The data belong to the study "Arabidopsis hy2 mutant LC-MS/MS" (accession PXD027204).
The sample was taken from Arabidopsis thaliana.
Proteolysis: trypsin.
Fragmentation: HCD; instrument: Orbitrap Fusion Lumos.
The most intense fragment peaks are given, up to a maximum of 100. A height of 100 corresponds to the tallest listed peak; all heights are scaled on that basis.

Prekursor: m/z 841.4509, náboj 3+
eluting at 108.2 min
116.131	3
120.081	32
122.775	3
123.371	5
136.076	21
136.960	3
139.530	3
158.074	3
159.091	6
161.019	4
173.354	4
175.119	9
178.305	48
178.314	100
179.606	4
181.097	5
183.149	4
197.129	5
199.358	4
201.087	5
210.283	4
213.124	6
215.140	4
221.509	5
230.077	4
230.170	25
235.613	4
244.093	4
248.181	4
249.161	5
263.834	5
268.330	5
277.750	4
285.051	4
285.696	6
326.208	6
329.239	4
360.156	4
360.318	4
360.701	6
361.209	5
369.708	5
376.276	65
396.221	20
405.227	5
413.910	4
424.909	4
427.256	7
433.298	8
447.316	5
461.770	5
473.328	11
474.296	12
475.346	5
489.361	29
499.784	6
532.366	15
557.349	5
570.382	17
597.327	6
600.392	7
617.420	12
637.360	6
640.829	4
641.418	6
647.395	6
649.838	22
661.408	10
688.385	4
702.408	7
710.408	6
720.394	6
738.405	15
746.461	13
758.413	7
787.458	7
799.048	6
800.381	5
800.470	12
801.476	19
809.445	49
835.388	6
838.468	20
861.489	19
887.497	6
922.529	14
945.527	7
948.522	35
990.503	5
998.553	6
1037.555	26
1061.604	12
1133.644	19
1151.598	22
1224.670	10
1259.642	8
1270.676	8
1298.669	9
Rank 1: [+229.1629]-MIYTAIDNFYLSDEQLK[+229.1629] (prob. 0.99)
Monoisotopic mass: 2521.3180 Da
Neutral mass: 2521.331 Da
Order not fixed by the main ion series: none
Matched peaks: imm. F at 120.081 | imm. Y at 136.076 | whole tag at 230.170 | b1 at 361.209 | y1 at 376.276 | b2 at 474.296 | y2 at 489.361 | y3-NH3 at 600.392 | y3 at 617.420 | b3 at 637.360 | a4 at 710.408 | b4-H2O at 720.394 | b4 at 738.405 | y4 at 746.461 | b5 at 809.445 | y5 at 861.489 | b6 at 922.529 | y6 at 948.522 | b7 at 1037.555 | y7 at 1061.604 | b8 at 1151.598 | y8 at 1224.670 | a9 at 1270.676 | b9 at 1298.669